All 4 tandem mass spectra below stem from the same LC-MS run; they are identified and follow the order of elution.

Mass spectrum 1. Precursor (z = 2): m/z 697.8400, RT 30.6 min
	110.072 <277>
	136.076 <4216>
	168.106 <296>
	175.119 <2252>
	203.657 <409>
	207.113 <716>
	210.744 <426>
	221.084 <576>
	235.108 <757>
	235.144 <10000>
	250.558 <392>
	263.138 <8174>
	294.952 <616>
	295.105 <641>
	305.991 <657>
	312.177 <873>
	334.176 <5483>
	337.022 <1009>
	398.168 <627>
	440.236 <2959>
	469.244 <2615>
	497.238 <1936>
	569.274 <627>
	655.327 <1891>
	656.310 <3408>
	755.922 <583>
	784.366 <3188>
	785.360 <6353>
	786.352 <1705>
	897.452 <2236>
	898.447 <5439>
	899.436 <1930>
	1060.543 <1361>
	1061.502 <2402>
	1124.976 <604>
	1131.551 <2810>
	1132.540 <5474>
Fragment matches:
  175.119 y1 +R
  312.177 y2 +H
  440.236 y4 +GA
  569.274 y5 +Q(+0.98)
  656.310 y6 +S
  785.360 y7 +E
  898.447 y8 +I
  1061.502 y9 +Y
  1132.540 y10 +A
  263.138 b2 +YV
  334.176 b3 +A
  497.238 b4 +Y
  235.144 a2
  469.244 a4
  207.113 AY-CO internal
  235.108 AY internal
  110.072 Imm-H
  136.076 Imm-Y
Suggested sequence: YVAYIESQ(+0.98)GAHR
Estimated confidence: 0.99
Calculated monoisotopic mass: 1393.6626 Da

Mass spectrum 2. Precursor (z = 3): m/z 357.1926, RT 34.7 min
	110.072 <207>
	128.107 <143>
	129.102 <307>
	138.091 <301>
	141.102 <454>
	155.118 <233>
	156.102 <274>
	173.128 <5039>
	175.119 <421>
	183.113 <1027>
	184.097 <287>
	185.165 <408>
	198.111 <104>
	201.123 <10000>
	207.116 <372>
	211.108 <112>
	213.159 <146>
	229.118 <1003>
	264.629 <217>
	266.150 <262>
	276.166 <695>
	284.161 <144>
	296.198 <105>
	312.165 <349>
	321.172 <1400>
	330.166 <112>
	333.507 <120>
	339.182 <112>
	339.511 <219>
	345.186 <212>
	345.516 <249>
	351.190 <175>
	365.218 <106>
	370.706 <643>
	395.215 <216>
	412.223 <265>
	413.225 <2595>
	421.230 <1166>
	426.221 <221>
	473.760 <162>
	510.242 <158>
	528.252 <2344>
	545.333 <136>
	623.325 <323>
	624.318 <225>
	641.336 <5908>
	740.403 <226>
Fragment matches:
  175.119 y1 +R
  276.166 y2 +T
  413.225 y3 +H
  207.116 y3++
  528.252 y4 +D
  264.629 y4++
  641.336 y5 +L
  321.172 y5++
  740.403 y6 +V
  370.706 y6++
  421.230 y7++ +T
  229.118 b2 +DL
  330.166 b3 +T
  395.215 y3-H2O
  198.111 y3-H2O++
  510.242 y4-H2O
  623.325 y5-H2O
  312.165 y5-H2O++
  412.223 y7-H2O++
  211.108 b2-H2O
  201.123 a2
  351.190 precursor-H2O+++
  185.165 VL-CO internal
  213.159 VL internal
  110.072 Imm-H
Suggested sequence: DLTVLDHTR
Estimated confidence: 0.99
Calculated monoisotopic mass: 1068.5564 Da

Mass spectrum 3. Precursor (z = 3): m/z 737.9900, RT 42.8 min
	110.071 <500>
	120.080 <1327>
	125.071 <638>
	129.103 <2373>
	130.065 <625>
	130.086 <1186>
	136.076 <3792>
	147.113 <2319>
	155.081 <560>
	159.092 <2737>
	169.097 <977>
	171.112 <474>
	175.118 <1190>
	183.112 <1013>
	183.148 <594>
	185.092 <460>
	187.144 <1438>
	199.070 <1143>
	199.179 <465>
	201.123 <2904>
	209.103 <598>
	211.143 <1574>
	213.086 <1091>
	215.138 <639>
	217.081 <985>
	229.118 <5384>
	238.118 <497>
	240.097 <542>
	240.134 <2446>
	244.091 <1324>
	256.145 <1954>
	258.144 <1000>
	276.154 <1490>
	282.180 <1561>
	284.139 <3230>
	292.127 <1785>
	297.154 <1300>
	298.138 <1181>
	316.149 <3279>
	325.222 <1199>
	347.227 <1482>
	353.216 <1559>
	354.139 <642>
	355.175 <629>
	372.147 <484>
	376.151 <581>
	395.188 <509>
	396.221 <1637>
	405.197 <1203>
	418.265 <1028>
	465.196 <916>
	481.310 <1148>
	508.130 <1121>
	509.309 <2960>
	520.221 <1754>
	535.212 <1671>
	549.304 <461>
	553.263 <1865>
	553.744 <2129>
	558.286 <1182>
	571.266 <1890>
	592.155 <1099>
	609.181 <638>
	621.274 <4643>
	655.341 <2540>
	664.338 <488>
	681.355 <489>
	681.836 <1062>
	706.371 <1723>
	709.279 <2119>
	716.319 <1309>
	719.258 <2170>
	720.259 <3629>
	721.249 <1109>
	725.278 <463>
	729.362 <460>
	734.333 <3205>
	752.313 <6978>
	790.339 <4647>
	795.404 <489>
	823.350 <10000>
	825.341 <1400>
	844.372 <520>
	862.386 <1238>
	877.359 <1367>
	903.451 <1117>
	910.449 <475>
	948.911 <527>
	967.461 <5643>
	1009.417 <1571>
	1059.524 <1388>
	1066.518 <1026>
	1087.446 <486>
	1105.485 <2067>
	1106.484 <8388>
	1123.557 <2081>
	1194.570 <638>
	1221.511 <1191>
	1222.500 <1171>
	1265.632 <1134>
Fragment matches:
  147.113 y1 +K
  276.154 y2 +E
  405.197 y3 +E
  520.221 y4 +D
  621.274 y5 +T
  752.313 y6 +M
  823.350 y7 +A
  1009.417 y8 +W
  1106.484 y9 +P
  553.744 y9++
  1221.511 y10 +D
  229.118 b2 +VE
  316.149 b3 +S
  571.266 b6 +PGT
  734.333 b7 +Y
  862.386 b8 +Q
  1105.485 b10 +QD
  129.103 y1-H2O
  130.086 y1-NH3
  258.144 y2-H2O
  298.138 b3-H2O
  395.188 b4-H2O
  553.263 b6-H2O
  716.319 b7-H2O
  844.372 b8-H2O
  201.123 a2
  155.081 PG internal
  185.092 SP internal
  199.070 ES-H2O internal
  213.086 DP internal
  217.081 ES internal
  244.091 QD internal
  256.145 PW-CO internal
  284.139 PW internal
  292.127 YQ internal
  355.175 PWA internal
  535.212 YQQD internal
  136.076 Imm-Y
  159.092 Imm-W
Suggested sequence: VESPGTYQQDPWAMTDEEK isolated at M+1
Estimated confidence: 0.90
Calculated monoisotopic mass: 2209.9474 Da

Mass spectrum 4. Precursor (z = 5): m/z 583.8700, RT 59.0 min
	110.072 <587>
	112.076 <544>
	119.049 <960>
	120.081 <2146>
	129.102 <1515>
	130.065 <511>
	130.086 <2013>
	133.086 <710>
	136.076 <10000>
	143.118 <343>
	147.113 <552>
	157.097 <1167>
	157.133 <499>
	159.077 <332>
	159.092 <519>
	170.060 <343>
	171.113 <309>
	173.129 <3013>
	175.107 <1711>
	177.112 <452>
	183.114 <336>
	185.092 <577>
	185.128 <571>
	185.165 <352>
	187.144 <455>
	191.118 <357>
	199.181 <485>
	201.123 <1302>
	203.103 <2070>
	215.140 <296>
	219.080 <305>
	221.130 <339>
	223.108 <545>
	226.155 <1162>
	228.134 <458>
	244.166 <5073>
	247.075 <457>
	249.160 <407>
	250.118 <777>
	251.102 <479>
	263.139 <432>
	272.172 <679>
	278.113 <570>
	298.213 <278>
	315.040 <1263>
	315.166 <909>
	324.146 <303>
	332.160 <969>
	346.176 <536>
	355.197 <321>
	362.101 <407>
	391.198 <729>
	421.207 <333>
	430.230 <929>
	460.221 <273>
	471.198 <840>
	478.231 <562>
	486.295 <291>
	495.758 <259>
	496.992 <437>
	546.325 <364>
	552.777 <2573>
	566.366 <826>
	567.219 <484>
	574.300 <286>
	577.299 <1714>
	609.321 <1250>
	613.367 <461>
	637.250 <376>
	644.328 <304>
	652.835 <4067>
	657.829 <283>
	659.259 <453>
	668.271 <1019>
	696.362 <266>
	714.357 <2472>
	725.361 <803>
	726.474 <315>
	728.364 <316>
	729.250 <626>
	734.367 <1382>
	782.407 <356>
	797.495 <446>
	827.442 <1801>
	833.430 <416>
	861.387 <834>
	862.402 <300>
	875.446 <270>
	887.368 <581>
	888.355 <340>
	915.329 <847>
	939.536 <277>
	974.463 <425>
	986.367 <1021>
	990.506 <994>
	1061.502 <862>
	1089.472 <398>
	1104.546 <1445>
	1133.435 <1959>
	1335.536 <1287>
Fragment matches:
  147.113 y1 +K
  244.166 y2 +P
  430.230 y4 +GE
  577.299 y5 +F
  714.357 y6 +H
  827.442 y7 +L
  990.506 y8 +Y
  495.758 y8++
  1104.546 y9 +N
  552.777 y9++
  609.321 y10++ +I
  652.835 y11++ +S
  734.367 y12++ +Y
  203.103 b2 +TT
  421.207 b4 +FA
  1089.472 b9
  1335.536 b11 +MD
  668.271 b11++
  129.102 y1-H2O
  130.086 y1-NH3
  226.155 y2-H2O
  355.197 y3-H2O
  644.328 y11-NH3++
  725.361 y12-H2O++
  185.092 b2-H2O
  332.160 b3-H2O
  659.259 b11-H2O++
  175.107 a2
  173.129 SI-CO internal
  183.114 SI-H2O internal
  201.123 SI internal
  219.080 DM-CO internal
  223.108 YS-CO internal
  228.134 IN internal
  247.075 DM internal
  250.118 NY-CO internal
  251.102 YS internal
  278.113 NY internal
  315.166 SIN internal
  324.146 WH internal
  362.101 DMD internal
  391.198 INY internal
  471.198 HFGE internal
  478.231 YSIN internal
  110.072 Imm-H
  120.081 Imm-F
  136.076 Imm-Y
  159.092 Imm-W
Suggested sequence: TTFAWHTEDMDLYSINYLHFGEPK
Estimated confidence: 0.99
Calculated monoisotopic mass: 2914.3272 Da

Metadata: The sample was prepared from Homo sapiens. The proteins were cleaved with trypsin. MS/MS fragmentation: HCD.